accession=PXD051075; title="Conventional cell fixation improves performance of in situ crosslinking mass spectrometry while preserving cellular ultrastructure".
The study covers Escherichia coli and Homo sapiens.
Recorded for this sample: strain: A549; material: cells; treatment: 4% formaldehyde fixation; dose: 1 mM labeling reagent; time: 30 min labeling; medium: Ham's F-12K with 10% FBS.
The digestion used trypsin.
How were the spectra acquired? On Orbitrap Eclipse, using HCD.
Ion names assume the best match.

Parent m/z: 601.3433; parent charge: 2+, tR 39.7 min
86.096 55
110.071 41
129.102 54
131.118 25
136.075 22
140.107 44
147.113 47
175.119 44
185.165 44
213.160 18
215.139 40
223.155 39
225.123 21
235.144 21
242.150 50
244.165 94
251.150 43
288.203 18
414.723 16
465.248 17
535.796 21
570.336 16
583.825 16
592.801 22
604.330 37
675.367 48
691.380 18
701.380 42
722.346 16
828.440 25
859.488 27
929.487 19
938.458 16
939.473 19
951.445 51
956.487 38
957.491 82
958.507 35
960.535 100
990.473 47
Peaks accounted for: 147.11 [y1 +K], 604.33 [y6], 675.37 [y7 +A], 859.49 [y8 +K(+56.03)], 960.54 [y9 +T], 242.15 [b2 +IQ], 129.10 [y1-H2O], 535.80 [y10-H2O++], 225.12 [b2-NH3], 939.47 [b9-NH3], 86.10 [L/I immonium]
Putative IDs:
* IQTK(+56.03)AGEATVK (prob. 0.90)
PTMs: propionylation on K4
Calculated mass: 1200.6714 Da
Precursor mass error: +0.5 ppm
Intensity explained: 33%
Cleavages seen: 5 of 10
Protein: Large ribosomal subunit protein bL9m (MRPL9, Q9BYD2)
Position in protein: 155-165